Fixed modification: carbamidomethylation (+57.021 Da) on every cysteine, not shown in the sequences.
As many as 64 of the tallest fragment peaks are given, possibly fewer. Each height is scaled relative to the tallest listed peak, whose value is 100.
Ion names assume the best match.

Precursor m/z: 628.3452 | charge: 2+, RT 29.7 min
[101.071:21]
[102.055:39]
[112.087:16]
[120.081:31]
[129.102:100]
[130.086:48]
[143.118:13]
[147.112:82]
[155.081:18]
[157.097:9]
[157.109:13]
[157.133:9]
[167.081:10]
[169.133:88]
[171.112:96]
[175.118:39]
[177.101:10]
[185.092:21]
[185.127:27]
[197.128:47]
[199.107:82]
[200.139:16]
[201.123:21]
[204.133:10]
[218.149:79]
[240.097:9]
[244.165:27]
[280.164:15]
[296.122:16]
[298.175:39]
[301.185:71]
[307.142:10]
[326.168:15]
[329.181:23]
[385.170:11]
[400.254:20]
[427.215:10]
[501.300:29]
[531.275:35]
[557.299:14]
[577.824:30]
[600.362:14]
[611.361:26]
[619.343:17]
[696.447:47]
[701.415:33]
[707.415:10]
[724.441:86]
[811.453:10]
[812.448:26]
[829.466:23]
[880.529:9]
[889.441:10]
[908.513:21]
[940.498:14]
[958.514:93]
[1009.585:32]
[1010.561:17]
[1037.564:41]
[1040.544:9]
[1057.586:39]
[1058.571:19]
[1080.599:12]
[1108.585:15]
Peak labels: y1 = 147.112, y2 = 244.165, y3 = 301.185, y4 = 400.254, y5 = 501.300, y6 = 600.362, y7 = 701.415, y8 = 829.466, y9 = 958.514, y10 = 1057.586, y11++ = 577.824, b2 = 199.107, b3 = 298.175, b4 = 427.215, y1-H2O = 129.102, y1-NH3 = 130.086, y8-H2O = 811.453, y8-NH3 = 812.448, y9-H2O = 940.498, y10-NH3 = 1040.544, b3-H2O = 280.164, a2 = 171.112, precursor-H2O++ = 619.343, int(GP) = 155.081, int(VG) = 157.097, int(PV-CO) = 169.133, int(PV) = 197.128, int(TV) = 201.123, int(PVE) = 326.168, int(QTV) = 329.181, imm. Q = 101.071, imm. E = 102.055
Interpretation: TPVEQTVTVGPK
Assignment confidence: confident
Molecular formula: C55H94N14O19
Calculated mass: 1254.6820 Da
Cleavages seen: 11 of 11
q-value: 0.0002
Neutral mass: 1254.676 Da

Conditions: Species: Nitrospira moscoviensis. Experimental condition: run type: fraction series; strain: M-1; genome: NZ_CP011801.1; material: cells; medium: NOB mineral salts medium with nitrite; setting: membrane bioreactor, steady state; extract: soluble protein fraction, high pH reversed-phase fractionated; fraction: high pH fraction 3. Digestion: trypsin. Measurements were performed with Q Exactive as the instrument.